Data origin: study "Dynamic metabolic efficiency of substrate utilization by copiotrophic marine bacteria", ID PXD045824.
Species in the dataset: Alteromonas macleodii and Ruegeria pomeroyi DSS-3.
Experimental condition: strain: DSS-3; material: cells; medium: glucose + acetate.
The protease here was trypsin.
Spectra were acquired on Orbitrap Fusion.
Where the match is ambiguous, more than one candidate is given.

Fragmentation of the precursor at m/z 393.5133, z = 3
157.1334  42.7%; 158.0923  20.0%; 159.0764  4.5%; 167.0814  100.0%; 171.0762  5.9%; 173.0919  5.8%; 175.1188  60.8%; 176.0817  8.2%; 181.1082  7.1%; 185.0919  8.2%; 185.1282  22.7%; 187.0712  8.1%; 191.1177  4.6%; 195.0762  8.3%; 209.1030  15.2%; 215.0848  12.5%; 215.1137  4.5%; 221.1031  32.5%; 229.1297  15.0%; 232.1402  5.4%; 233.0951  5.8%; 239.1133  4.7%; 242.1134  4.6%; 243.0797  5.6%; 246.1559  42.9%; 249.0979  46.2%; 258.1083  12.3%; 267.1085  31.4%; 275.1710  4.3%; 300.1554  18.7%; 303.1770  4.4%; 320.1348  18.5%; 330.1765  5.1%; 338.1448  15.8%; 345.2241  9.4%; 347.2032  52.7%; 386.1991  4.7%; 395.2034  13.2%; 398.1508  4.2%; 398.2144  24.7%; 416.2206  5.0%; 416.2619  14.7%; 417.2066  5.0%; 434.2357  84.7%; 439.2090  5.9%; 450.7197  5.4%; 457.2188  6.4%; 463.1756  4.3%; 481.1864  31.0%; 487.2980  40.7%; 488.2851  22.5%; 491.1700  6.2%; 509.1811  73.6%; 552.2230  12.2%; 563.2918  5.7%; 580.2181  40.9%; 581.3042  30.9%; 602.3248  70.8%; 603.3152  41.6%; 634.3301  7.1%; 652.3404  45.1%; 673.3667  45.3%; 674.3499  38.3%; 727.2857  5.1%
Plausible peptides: {"EMEHAFSTAR": "99%"}
Molecular formula: C49H75N15O17S | Error: -0.5 ppm | Explained intensity: 42% | Cleavages seen: 7 of 9 | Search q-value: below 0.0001 | From protein: Biotin carboxylase (accC, Q5LUP3) | Location: 176-185 | Species: Ruegeria pomeroyi | Residues whose order the peaks leave open: E1-E3
Ion assignments:
157.1334  42.7% <?>; 158.0923  20.0% <y1-17>; 159.0764  4.5% <?>; 167.0814  100.0% <?>; 171.0762  5.9% <?>; 173.0919  5.8% <?>; 175.1188  60.8% <y1>; 176.0817  8.2% <?>; 181.1082  7.1% <?>; 185.0919  8.2% <?>; 185.1282  22.7% <?>; 187.0712  8.1% <?>; 191.1177  4.6% <?>; 195.0762  8.3% <?>; 209.1030  15.2% <?>; 215.0848  12.5% <?>; 215.1137  4.5% <?>; 221.1031  32.5% <?>; 229.1297  15.0% <y2-17>; 232.1402  5.4% <?>; 233.0951  5.8% <a2>; 239.1133  4.7% <?>; 242.1134  4.6% <?>; 243.0797  5.6% <b2-18>; 246.1559  42.9% <y2>; 249.0979  46.2% <?>; 258.1083  12.3% <?>; 267.1085  31.4% <?>; 275.1710  4.3% <?>; 300.1554  18.7% <?>; 303.1770  4.4% <?>; 320.1348  18.5% <int EHA-18>; 330.1765  5.1% <y3-17>; 338.1448  15.8% <int EHA>; 345.2241  9.4% <?>; 347.2032  52.7% <y3>; 386.1991  4.7% <y7-18^2>; 395.2034  13.2% <y7^2>; 398.1508  4.2% <int MEH>; 398.2144  24.7% <?>; 416.2206  5.0% <y4-18>; 416.2619  14.7% <?>; 417.2066  5.0% <y4-17>; 434.2357  84.7% <y4>; 439.2090  5.9% <?>; 450.7197  5.4% <y8-18^2>; 457.2188  6.4% <?>; 463.1756  4.3% <?>; 481.1864  31.0% <?>; 487.2980  40.7% <?>; 488.2851  22.5% <?>; 491.1700  6.2% <?>; 509.1811  73.6% <b4-18>; 552.2230  12.2% <?>; 563.2918  5.7% <y5-18>; 580.2181  40.9% <b5-18>; 581.3042  30.9% <y5>; 602.3248  70.8% <?>; 603.3152  41.6% <?>; 634.3301  7.1% <y6-18>; 652.3404  45.1% <y6>; 673.3667  45.3% <?>; 674.3499  38.3% <?>; 727.2857  5.1% <b6-18>
Probable second peptide in the scan: LADAALGR, charge 2, m/z 393.73; its peaks: b2 185.1282, y2 232.1402, b3 300.1554, y3 345.2241, y4 416.2619, y5 487.2980, y6 602.3248, y7 673.3667